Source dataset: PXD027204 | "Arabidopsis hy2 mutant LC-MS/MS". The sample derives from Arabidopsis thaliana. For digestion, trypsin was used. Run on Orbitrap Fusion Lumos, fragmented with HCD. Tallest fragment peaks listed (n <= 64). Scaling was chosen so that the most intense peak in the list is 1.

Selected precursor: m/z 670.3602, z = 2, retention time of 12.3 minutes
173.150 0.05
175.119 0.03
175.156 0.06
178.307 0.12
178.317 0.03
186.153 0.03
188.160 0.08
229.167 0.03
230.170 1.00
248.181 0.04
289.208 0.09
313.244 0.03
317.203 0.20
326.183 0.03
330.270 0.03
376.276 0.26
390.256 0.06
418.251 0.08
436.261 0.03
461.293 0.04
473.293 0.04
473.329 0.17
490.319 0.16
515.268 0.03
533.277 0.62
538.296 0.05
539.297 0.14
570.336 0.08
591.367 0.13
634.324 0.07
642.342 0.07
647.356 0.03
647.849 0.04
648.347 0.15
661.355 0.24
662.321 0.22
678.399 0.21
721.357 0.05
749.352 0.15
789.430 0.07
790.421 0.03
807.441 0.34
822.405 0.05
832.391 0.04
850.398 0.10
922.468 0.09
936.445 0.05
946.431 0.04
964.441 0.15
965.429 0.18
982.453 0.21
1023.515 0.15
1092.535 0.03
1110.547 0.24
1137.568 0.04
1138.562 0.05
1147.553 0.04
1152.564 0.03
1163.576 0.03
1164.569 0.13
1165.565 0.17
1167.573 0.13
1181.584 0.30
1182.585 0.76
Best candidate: [+229.1629]-STDESTNK[+229.1629], 0.99
Calculated mass: 1338.7033 Da; Bond coverage: 7 of 7; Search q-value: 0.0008; Precursor neutral mass: 1338.706 Da; Peptide ends: one end was not made by the enzyme
Assignments:
173.150 0.05 <?>
175.119 0.03 <?>
175.156 0.06 <?>
178.307 0.12 <?>
178.317 0.03 <?>
186.153 0.03 <?>
188.160 0.08 <?>
229.167 0.03 <?>
230.170 1.00 <whole tag>
248.181 0.04 <?>
289.208 0.09 <a1>
313.244 0.03 <?>
317.203 0.20 <b1>
326.183 0.03 <?>
330.270 0.03 <?>
376.276 0.26 <y1>
390.256 0.06 <a2>
418.251 0.08 <b2>
436.261 0.03 <?>
461.293 0.04 <?>
473.293 0.04 <y2-NH3>
473.329 0.17 <?>
490.319 0.16 <y2>
515.268 0.03 <b3-H2O>
533.277 0.62 <b3>
538.296 0.05 <?>
539.297 0.14 <?>
570.336 0.08 <?>
591.367 0.13 <y3>
634.324 0.07 <a4>
642.342 0.07 <?>
647.356 0.03 <?>
647.849 0.04 <?>
648.347 0.15 <?>
661.355 0.24 <precursor-H2O(2+)>
662.321 0.22 <b4>
678.399 0.21 <y4>
721.357 0.05 <a5>
749.352 0.15 <b5>
789.430 0.07 <y5-H2O>
790.421 0.03 <y5-NH3>
807.441 0.34 <y5>
822.405 0.05 <a6>
832.391 0.04 <b6-H2O>
850.398 0.10 <b6>
922.468 0.09 <y6>
936.445 0.05 <a7>
946.431 0.04 <b7-H2O>
964.441 0.15 <b7>
965.429 0.18 <?>
982.453 0.21 <?>
1023.515 0.15 <y7>
1092.535 0.03 <?>
1110.547 0.24 <?>
1137.568 0.04 <?>
1138.562 0.05 <?>
1147.553 0.04 <?>
1152.564 0.03 <?>
1163.576 0.03 <?>
1164.569 0.13 <?>
1165.565 0.17 <?>
1167.573 0.13 <?>
1181.584 0.30 <?>
1182.585 0.76 <?>